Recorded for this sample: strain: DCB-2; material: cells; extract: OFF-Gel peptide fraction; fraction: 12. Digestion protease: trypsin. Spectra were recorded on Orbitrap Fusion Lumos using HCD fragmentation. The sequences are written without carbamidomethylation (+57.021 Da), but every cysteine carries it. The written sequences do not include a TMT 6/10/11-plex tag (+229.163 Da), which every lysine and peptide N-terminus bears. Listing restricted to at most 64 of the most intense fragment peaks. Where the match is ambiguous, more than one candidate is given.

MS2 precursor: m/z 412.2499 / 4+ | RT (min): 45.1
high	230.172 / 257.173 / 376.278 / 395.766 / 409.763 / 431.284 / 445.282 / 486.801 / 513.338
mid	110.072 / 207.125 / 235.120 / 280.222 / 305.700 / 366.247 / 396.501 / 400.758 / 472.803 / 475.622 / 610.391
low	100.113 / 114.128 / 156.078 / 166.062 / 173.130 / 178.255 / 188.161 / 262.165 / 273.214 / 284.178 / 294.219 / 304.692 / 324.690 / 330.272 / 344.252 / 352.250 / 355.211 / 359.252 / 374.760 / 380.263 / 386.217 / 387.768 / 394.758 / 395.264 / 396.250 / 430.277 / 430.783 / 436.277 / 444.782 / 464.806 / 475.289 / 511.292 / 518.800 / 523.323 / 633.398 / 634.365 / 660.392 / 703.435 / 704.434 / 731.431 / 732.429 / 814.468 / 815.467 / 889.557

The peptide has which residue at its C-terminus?
K, that is, lysine.

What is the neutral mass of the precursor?
First m/z − 1.00728, then × 4: 1644.970 Da.

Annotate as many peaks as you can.
110.07 [Imm-H], 207.13 [PH-CO internal], 230.17 [cleaved tag], 235.12 [PH internal], 257.17 [y2 2+], 294.22 [b1 2+], 305.70 [y3 2+], 359.25 [y1-NH3], 366.25 [b3 2+], 376.28 [y1], 396.25 [p-CH4SO 4+], 396.50 [p-CH4SO 4+ 13C], 400.76 [b4-H2O 2+], 409.76 [b4 2+], 436.28 [b5-H2O 2+], 445.28 [b5 2+], 513.34 [y2], 518.80 [b6 2+], 610.39 [y3], 889.56 [b5]

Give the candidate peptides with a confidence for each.
KGSSAM(ox)PHK
Certainty: 99%